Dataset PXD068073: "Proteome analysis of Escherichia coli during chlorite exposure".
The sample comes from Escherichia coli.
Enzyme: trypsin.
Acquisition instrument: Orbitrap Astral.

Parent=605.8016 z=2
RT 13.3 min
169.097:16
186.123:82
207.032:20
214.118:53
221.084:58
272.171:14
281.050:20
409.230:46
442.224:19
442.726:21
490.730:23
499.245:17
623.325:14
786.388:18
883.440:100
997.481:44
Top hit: NVNPYVDHPR, very high
PTMs: none
Error: -0.3 ppm
Intensity explained: 80%
Bonds covered: 6 of 9
Species: Escherichia coli
Neutral mass: 1209.589 Da
Residues whose order the peaks leave open: N1-V2, V6-D7, P9-R10
Peak annotations: 272.171 y2 +PR, 409.230 y3 +H, 623.325 y5 +VD, 786.388 y6 +Y, 883.440 y7 +P, 442.224 y7++, 997.481 y8 +N, 499.245 y8++, 214.118 b2 +NV, 490.730 y8-NH3++, 186.123 a2, 442.726 y7++ 13C